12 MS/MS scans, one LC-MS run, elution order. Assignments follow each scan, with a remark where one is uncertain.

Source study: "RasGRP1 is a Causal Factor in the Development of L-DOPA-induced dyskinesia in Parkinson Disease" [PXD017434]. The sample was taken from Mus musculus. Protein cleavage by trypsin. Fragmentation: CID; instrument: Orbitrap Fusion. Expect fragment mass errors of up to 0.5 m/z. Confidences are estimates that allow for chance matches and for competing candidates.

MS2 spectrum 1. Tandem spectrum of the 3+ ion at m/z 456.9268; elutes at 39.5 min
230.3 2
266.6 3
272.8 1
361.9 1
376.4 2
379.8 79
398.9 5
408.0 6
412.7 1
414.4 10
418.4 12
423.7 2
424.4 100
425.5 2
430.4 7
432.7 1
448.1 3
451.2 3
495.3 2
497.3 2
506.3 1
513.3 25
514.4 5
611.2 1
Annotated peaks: y1 +K(+229.16) = 376.4; y2++ +R = 266.6; y4++ +PE = 379.8; b2 +(+229.16)-IS = 430.4; b3-H3PO4 = 513.3; b6-H3PO4++ = 448.1; parent-H3PO4+++ = 424.4; parent-H2O+++ = 451.2
Possible sequences:
1) (+229.16)-IST(+79.97)PERK(+229.16)	0.65
2) (+229.16)-IS(+79.97)TPERK(+229.16)	0.30
Source protein: Microtubule-associated protein 2 (Map2, P20357) | Organism: Mus musculus | Observed mass: 1367.759 Da

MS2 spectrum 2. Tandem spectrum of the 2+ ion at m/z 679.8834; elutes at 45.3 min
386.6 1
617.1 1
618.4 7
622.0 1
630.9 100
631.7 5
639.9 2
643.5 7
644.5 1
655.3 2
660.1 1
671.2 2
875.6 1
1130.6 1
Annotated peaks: y4 = 643.5; y6-H3PO4 = 875.6; b3-H3PO4 = 618.4; parent-H3PO4++ = 630.9; y4 iso1 = 644.5
Possible sequences:
1) (+229.16)-RYS(+79.97)PVAK(+229.16)	0.90
Chemical formula: C53[13C]8H102N13[15N]2O17P | Error: -0.2 ppm | Source protein: Disks large homolog 4 (Dlg4, Q62108) | Organism: Mus musculus | Observed mass: 1357.752 Da

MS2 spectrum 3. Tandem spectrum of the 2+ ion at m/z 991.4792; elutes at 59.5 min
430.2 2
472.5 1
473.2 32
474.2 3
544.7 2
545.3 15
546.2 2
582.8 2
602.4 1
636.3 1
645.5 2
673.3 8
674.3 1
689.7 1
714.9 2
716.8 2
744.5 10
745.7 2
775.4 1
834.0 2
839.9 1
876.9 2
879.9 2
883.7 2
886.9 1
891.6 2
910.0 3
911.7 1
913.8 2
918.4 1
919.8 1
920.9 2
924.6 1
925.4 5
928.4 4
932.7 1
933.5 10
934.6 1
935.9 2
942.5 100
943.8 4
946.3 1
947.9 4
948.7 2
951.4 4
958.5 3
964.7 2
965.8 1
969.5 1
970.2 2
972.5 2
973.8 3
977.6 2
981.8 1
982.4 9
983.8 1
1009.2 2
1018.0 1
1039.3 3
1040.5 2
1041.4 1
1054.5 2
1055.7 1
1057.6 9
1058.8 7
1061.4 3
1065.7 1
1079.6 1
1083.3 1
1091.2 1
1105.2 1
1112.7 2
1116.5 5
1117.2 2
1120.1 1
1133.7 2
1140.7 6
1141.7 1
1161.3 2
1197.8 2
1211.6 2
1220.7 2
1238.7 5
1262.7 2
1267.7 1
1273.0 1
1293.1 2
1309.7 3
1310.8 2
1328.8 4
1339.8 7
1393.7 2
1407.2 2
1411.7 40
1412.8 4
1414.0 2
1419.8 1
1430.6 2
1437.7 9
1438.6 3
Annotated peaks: y2 +PK(+229.16) = 473.2; y7 = 1054.5; y9 +PS = 1238.7; y10 +A = 1309.7; y12 +GA = 1437.7; b3 +(+229.16)-AED = 545.3; b5 +GA = 673.3; b6 +A = 744.5; b8 +PS = 928.4; b12 = 1328.8; y9-H3PO4 = 1140.7; y9-H2O = 1220.7; y12-H3PO4 = 1339.8; b13-H3PO4 = 1411.7; a5 = 645.5; parent-H3PO4++ = 942.5; parent-H2O++ = 982.4; y2 iso1 = 474.2; b3 iso1 = 546.2; b5 iso1 = 674.3; y7 iso1 = 1055.7; y9-H3PO4 iso1 = 1141.7; y10 iso1 = 1310.8; b13-H3PO4 iso1 = 1412.8; y12 iso1 = 1438.6
Possible sequences:
1) (+229.16)-AEDGAAPSPSSET(+79.97)PK(+229.16)	0.98
Chemical formula: C75[13C]8H135N18[15N]2O33P | Error: -0.4 ppm | Source protein: Myristoylated alanine-rich C-kinase substrate (Marcks, P26645) | Organism: Mus musculus | Observed mass: 1980.944 Da

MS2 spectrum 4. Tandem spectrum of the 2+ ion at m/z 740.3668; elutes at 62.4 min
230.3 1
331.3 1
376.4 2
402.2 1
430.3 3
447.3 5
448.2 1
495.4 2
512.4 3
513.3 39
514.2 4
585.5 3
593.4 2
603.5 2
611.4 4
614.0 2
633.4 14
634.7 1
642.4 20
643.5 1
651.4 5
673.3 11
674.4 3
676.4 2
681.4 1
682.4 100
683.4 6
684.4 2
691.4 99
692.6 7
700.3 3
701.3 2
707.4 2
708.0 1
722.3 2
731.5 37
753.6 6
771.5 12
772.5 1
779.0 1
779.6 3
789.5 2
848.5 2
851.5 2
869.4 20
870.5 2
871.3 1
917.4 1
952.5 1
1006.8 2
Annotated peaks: y2 +AK(+229.16) = 447.3; y6 = 869.4; b3 +(+229.16)-TVT(+79.97) = 611.4; b5 +PA = 779.6; y4-H3PO4 = 603.5; y5-H3PO4 = 674.4; y6-H3PO4 = 771.5; y7-H3PO4 = 952.5; b3-H3PO4 = 513.3; b5-H3PO4 = 681.4; parent-H3PO4++ = 691.4; parent-H2O++ = 731.5; y2 iso1 = 448.2; b3-H3PO4 iso1 = 514.2; y6-H3PO4 iso1 = 772.5; y6 iso1 = 870.5
Possible sequences:
1) (+229.16)-TVT(+79.97)PASS(+79.97)AK(+229.16)	0.70
2) (+229.16)-TVT(+79.97)PAS(+79.97)SAK(+229.16)	0.30
Source protein: Dihydropyrimidinase-related protein 2 (Dpysl2, O08553) | Organism: Mus musculus | Observed mass: 1478.719 Da

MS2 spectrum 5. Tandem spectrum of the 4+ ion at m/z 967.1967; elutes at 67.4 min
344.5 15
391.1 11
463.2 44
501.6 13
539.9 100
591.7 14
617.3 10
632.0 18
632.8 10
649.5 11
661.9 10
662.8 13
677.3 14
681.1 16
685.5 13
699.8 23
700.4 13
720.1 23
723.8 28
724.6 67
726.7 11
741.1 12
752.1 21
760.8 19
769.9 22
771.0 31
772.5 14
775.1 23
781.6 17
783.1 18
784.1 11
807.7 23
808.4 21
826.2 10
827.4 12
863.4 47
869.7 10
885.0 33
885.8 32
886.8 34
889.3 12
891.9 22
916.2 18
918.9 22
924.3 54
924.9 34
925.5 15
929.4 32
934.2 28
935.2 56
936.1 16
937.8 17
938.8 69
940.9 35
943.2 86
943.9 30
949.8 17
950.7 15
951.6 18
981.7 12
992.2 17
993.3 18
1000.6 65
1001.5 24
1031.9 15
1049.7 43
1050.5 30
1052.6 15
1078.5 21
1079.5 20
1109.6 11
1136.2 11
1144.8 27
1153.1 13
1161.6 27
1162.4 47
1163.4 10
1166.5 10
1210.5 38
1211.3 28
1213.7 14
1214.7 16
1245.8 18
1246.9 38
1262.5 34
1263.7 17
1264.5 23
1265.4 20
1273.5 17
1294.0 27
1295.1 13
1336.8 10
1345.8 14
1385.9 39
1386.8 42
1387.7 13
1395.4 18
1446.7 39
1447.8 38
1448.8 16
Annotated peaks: y3 +SER = 391.1; y9 = 827.4; y10 +P = 924.3; y12 +PG = 1078.5; y12++ = 539.9; y14 +PS = 1262.5; y16 +PS = 1446.7; y20++ = 885.0; y26++ = 1144.8; y29+++ +IQQ = 886.8; b9++ = 661.9; b21++ = 1210.5; b11-H3PO4++ = 741.1; b17-H3PO4++ = 1000.6; b21-H3PO4++ = 1161.6; b25-H3PO4++ = 1345.8; parent-H3PO4++++ = 943.2; y16 iso1 = 1447.8
Possible sequences:
1) (+229.16)-RDSDMAS(+79.97)HIQQPGGHGNPGPAPSPSPGPGPGPGASER	0.75
2) (+229.16)-RDS(+79.97)DMASHIQQPGGHGNPGPAPSPSPGPGPGPGASER	0.10
Source protein: Asc-type amino acid transporter 1 (Slc7a10, P63115) | Organism: Mus musculus | Observed mass: 3864.758 Da

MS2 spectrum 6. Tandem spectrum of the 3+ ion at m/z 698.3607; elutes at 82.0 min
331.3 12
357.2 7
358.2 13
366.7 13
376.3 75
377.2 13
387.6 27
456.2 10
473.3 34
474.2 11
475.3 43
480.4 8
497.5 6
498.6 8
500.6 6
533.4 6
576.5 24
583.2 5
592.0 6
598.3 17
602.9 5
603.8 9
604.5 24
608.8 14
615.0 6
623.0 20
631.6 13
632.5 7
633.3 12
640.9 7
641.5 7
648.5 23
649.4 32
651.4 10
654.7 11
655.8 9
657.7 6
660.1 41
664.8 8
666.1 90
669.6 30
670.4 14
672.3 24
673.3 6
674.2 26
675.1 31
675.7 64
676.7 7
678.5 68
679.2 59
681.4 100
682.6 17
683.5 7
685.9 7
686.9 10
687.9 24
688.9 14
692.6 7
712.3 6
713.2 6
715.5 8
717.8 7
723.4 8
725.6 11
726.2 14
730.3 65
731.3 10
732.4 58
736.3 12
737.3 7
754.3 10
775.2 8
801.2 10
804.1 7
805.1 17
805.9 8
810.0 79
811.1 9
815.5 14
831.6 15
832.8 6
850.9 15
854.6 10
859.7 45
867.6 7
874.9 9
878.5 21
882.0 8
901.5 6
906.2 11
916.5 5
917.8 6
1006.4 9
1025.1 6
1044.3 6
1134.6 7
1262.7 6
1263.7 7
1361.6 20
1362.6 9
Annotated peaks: y1 +K(+229.16) = 376.3; y2 +V = 475.3; y3 +E = 604.5; y4 +Q = 732.4; y4++ = 366.7; y5 +V = 831.6; y6++ +Q = 480.4; y8++ +QQ = 608.8; y13++ = 882.0; b1 +(+229.16)-T = 331.3; b6 = 878.5; b7 +Q = 1006.4; b8 +Q = 1134.6; b9 +Q = 1262.7; b10 +V = 1361.6; b10++ = 681.4; b12++ +QE = 810.0; b13++ +V = 859.7; y4-NH3 = 715.5; b4-H2O = 674.2; b5-H3PO4 = 651.4; b9-H2O++ = 623.0; b10-H3PO4 = 1263.7; b11-H2O++ = 736.3; parent-H3PO4+++ = 666.1; y1 iso1 = 377.2; b10 iso1 = 1362.6
Possible sequences:
1) (+229.16)-TPS(+79.97)PGEQQQVQEVK(+229.16)	0.95
Chemical formula: C81[13C]8H148N21[15N]2O32P | Error: -0.2 ppm | Source protein: Small membrane A-kinase anchor protein (Q9CPS8) | Organism: Mus musculus | Observed mass: 2092.060 Da

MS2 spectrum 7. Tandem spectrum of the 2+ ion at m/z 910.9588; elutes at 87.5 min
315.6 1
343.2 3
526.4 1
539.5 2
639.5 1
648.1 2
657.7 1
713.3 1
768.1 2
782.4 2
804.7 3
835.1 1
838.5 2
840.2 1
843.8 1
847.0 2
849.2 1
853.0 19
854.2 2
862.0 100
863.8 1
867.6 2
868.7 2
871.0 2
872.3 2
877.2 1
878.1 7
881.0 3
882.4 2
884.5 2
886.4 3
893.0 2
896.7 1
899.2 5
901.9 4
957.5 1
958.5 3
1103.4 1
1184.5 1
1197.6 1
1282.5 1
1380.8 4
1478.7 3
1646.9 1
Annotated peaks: y4 = 526.4; y5 +L = 639.5; y13 = 1478.7; b1 +(+229.16)-L = 343.2; b3 +PV = 539.5; b13 = 1646.9; y13-H3PO4 = 1380.8; b10-H3PO4 = 1197.6; parent-H3PO4++ = 862.0
Possible sequences:
1) (+229.16)-LPVSSSTS(+79.97)NLHVDR	0.50
2) (+229.16)-LPVSSS(+79.97)TSNLHVDR	0.25
3) (+229.16)-LPVSSST(+79.97)SNLHVDR	0.15
Source protein: Tetratricopeptide repeat protein 7B (Ttc7b, E9Q6P5) | Organism: Mus musculus | Observed mass: 1819.903 Da

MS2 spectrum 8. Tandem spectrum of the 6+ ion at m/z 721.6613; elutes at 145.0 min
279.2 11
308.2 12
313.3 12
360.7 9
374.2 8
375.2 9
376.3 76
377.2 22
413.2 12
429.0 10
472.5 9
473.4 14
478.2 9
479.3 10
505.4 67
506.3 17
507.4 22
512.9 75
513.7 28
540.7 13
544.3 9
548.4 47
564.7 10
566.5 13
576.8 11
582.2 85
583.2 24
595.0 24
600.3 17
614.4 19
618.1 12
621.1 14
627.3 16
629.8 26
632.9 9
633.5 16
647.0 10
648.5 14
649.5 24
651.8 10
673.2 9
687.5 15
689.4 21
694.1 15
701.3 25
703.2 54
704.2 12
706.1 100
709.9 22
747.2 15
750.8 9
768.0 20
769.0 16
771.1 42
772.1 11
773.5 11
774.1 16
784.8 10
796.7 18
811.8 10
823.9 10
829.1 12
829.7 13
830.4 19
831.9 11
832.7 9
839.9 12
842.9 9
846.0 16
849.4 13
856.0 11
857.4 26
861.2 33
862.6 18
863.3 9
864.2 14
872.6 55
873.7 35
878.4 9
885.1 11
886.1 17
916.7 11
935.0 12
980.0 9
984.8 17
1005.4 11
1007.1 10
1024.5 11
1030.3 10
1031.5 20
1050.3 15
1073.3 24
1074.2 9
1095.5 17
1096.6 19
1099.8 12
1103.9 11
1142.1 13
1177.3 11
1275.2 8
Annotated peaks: y1 +K(+229.16) = 376.3; y2 +E = 505.4; y3 +Q = 633.5; y5 +ES = 849.4; b4 = 600.3; b7 +FNY = 1024.5; b7++ = 512.9; b8 +A = 1095.5; b8++ = 548.4; b11++ +YQK(+229.16) = 872.6; b17++ = 1142.1; y1 iso1 = 377.2; y2 iso1 = 506.3
Possible sequences:
1) (+229.16)-TPGDFNYAYQK(+229.16)PENAAGS(+79.97)PDEEDYDYESQEK(+229.16)	0.95
Chemical formula: C178[13C]12H274N40[15N]3O70P | Error: -0.3 ppm | Source protein: Microtubule-associated protein 1B (Map1b, P14873) | Organism: Mus musculus | Observed mass: 4323.924 Da

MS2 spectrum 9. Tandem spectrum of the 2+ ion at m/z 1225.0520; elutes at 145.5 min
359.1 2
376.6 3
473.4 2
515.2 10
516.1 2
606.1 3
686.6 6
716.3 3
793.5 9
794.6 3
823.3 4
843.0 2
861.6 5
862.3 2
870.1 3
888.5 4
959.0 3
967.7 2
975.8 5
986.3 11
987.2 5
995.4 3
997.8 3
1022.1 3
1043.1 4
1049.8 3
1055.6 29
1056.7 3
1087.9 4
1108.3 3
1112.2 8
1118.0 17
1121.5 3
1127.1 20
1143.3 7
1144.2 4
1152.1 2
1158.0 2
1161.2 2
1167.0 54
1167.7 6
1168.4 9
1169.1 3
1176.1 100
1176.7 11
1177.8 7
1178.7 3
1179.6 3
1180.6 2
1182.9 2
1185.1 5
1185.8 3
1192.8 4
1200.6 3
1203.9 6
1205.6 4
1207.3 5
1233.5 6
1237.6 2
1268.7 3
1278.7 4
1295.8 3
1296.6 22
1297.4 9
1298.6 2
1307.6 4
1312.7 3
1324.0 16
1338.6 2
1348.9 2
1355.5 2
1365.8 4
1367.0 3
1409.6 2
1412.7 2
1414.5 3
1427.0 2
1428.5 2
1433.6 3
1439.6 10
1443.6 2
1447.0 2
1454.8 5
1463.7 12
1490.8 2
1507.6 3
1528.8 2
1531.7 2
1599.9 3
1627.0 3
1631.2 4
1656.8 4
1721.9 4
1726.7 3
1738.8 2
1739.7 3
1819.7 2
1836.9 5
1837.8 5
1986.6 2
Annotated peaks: y6 = 793.5; y8 +SD = 995.4; y11 +PGF = 1296.6; y12 +S(+79.97) = 1463.7; y14 +LY = 1739.7; y15 +P = 1836.9; b5 = 823.3; b6 +Y = 986.3; b9 +S(+79.97)PG = 1307.6; b12 +FSD = 1656.8; y11-H2O = 1278.7; y12-H3PO4 = 1365.8; y13-H3PO4 = 1528.8; y14-H2O = 1721.9; y15-H3PO4 = 1738.8; b3-H3PO4 = 515.2; b6-H3PO4 = 888.5; b7-H3PO4 = 1055.6; b11-H3PO4 = 1443.6; parent-H3PO4++ = 1176.1; b3-H3PO4 iso1 = 516.1; y6 iso1 = 794.6; b6 iso1 = 987.2; b7-H3PO4 iso1 = 1056.7; y11 iso1 = 1297.4; y15 iso1 = 1837.8
Possible sequences:
1) (+229.16)-ESS(+79.97)PLYS(+79.97)PGFSDSTSAAK(+229.16)	0.80
2) (+229.16)-ES(+79.97)SPLYS(+79.97)PGFSDSTSAAK(+229.16)	0.15
Source protein: Microtubule-associated protein 1B (Map1b, P14873) | Organism: Mus musculus | Observed mass: 2448.089 Da

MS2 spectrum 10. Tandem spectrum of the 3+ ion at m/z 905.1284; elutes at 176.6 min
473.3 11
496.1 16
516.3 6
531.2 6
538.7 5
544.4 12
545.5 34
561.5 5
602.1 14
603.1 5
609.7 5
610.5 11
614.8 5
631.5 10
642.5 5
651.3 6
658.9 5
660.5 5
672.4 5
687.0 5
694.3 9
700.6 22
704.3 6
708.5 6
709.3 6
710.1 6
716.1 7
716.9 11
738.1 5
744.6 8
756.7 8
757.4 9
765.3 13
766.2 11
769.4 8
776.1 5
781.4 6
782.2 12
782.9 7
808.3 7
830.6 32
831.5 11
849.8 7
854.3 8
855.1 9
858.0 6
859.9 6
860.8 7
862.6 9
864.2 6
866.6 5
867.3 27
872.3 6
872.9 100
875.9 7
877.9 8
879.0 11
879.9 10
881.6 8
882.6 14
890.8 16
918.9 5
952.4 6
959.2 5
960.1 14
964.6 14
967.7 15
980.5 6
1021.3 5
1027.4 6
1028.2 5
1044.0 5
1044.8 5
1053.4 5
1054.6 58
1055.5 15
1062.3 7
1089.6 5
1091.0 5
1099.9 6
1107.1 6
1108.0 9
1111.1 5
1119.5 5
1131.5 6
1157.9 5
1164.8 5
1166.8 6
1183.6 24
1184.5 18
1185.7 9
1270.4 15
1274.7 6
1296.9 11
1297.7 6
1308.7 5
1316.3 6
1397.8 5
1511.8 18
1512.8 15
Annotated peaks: y4 = 516.3; y5 +D = 631.5; y6 +I = 744.6; y9 +PVN = 1054.6; y10 +E = 1183.6; y11 +I = 1296.9; y12 +T = 1397.8; y13 +N = 1511.8; y15++ +HI = 881.6; b7 = 952.4; b8 +H = 1089.6; b8++ = 545.5; b9++ +I = 602.1; b13++ = 830.6; b14++ +P = 879.0; b21++ = 1270.4; b3-H3PO4 = 473.3; b4-H3PO4 = 544.4; b11-H3PO4++ = 660.5; b11-H2O++ = 700.6; b12-H3PO4++ = 716.9; b13-H3PO4++ = 781.4; b19-H3PO4++ = 1108.0; b20-H3PO4++ = 1164.8; parent-H3PO4+++ = 872.9; y9 iso1 = 1055.5; y10 iso1 = 1184.5; y13 iso1 = 1512.8
Possible sequences:
1) (+229.16)-SSS(+79.97)APNVHINTIEPVNIDDLIR	0.45
2) (+229.16)-SS(+79.97)SAPNVHINTIEPVNIDDLIR	0.35
3) (+229.16)-S(+79.97)SSAPNVHINTIEPVNIDDLIR	0.20
Source protein: Serine/threonine-protein kinase B-raf (Braf, P28028) | Organism: Mus musculus | Observed mass: 2712.363 Da

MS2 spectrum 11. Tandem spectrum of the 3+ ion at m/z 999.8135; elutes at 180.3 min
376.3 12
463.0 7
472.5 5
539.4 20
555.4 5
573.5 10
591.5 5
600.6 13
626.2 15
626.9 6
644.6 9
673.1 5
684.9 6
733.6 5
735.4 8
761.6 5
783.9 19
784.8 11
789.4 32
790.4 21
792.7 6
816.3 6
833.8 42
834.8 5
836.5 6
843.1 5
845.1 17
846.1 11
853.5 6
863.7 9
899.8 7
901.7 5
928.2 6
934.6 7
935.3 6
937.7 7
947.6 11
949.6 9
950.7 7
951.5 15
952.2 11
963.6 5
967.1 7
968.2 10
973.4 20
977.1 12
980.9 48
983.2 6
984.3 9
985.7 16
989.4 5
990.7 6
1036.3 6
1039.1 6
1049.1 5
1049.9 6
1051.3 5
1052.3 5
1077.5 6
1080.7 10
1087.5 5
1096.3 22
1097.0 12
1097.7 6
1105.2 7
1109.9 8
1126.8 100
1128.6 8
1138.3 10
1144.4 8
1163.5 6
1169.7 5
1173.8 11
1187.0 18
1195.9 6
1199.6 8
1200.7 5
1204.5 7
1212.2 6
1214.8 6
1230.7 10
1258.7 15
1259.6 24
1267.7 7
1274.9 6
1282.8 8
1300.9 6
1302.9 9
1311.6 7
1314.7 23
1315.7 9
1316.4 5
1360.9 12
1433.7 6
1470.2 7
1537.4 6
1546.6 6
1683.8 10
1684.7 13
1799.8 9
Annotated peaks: y1 +K(+229.16) = 376.3; y2 +Y = 539.4; y3 +S = 626.2; y4 +Y = 789.4; y8 = 1199.6; y8++ = 600.6; y9 +D = 1314.7; b13 = 1683.8; b21++ = 1311.6; b9-H3PO4 = 1169.7; b12-H2O++ = 783.9; b13-H2O++ = 833.8; b21-H2O++ = 1302.9; b19++ or y19-H3PO4++ = 1187.0; y4 iso1 = 790.4; y8 iso1 = 1200.7; y9 iso1 = 1315.7
Possible sequences:
1) (+229.16)-SLPEES(+79.97)GEETDTVDPVTLYSYK(+229.16)	0.55
2) (+229.16)-S(+79.97)LPEESGEETDTVDPVTLYSYK(+229.16)	0.30
Source protein: Inter-alpha-trypsin inhibitor heavy chain H2 (Itih2, Q61703) | Organism: Mus musculus | Observed mass: 2996.419 Da

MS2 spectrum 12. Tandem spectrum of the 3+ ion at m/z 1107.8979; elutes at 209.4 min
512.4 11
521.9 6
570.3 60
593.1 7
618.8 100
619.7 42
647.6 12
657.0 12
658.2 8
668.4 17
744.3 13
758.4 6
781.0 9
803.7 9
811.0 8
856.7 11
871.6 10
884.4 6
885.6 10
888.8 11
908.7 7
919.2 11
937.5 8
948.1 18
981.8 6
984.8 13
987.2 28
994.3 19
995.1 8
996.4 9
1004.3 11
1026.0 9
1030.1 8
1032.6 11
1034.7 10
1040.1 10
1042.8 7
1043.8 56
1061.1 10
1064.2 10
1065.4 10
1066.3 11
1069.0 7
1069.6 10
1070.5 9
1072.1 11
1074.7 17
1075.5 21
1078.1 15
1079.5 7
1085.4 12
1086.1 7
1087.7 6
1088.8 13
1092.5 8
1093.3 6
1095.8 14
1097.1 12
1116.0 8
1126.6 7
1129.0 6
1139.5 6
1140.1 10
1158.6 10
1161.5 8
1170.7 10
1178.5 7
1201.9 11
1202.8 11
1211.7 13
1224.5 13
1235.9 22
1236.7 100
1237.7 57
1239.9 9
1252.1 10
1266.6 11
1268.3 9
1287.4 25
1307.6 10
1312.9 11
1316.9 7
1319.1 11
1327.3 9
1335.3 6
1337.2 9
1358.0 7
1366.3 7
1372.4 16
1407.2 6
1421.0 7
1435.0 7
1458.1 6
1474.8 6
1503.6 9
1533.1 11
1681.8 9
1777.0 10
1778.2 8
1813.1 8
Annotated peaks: y4 = 647.6; y7 +PMS(+79.97) = 1042.8; y8 +P = 1139.5; y9 +P = 1236.7; y9++ = 618.8; y10++ +V = 668.4; b6 = 856.7; b15 = 1777.0; b16++ +P = 937.5; b17++ +I = 994.3; b18++ +V = 1043.8; b19++ +P = 1092.5; b18-H2O++ = 1034.7; y9-H3PO4++ or y8++ = 570.3; parent-H3PO4+++ = 1075.5; y9 iso1 = 1237.7
Possible sequences:
1) (+229.16)-EAEALLQSMGLTTDSPIVPPPMS(+79.97)PSSK(+229.16)	0.90
Chemical formula: C136[13C]8H240N31[15N]2O49PS2 | Error: +0.8 ppm | Source protein: Cytoplasmic dynein 1 intermediate chain 2 (Dync1i2, O88487) | Organism: Mus musculus | Observed mass: 3320.672 Da